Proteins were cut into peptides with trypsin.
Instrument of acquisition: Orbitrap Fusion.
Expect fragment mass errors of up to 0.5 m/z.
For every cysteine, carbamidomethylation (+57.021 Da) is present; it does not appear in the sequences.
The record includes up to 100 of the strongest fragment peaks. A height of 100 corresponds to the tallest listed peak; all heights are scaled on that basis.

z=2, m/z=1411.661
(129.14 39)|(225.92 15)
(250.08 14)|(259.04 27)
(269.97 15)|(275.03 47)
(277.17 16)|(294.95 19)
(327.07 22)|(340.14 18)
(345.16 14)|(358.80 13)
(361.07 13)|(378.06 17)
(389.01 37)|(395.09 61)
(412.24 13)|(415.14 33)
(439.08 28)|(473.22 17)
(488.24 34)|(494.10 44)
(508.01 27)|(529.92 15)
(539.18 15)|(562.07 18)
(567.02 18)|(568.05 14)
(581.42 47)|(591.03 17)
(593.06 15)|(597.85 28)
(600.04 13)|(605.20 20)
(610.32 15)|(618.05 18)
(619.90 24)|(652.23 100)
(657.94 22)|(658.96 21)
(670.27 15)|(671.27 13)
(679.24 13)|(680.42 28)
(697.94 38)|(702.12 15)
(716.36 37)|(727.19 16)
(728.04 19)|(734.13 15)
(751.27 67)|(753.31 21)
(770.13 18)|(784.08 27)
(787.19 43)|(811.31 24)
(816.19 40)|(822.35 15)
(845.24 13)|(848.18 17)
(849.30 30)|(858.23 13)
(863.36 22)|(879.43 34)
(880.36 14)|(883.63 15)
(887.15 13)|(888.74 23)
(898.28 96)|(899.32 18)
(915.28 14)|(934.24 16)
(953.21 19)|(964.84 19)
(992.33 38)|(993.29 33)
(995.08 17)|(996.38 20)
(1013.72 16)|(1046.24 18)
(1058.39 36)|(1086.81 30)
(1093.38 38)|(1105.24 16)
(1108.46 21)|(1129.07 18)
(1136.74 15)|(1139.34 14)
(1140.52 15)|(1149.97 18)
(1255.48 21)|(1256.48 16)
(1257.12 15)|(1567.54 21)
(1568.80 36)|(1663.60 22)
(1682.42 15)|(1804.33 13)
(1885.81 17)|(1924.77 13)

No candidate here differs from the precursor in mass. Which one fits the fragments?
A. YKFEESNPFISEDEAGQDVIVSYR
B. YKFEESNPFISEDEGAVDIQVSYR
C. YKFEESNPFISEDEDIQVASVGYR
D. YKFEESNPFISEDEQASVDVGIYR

Result: C, YKFEESNPFISEDEDIQVASVGYR. Ion matches (b and y): 11 for A, 13 for B, 16 for C and 11 for D.

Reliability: 99%
Peak labels: 395.09 y3, 494.10 y4, 652.23 y6, 751.27 y7, 879.43 y8, 992.33 y9, 1567.54 y14, 1924.77 y17, 439.08 b3, 898.28 b7, 1255.48 b10, 858.23 b14++, 378.06 y3-NH3, 275.03 b2-NH3, 679.24 b5-H2O, 899.32 b7 isotope, 1256.48 b10 isotope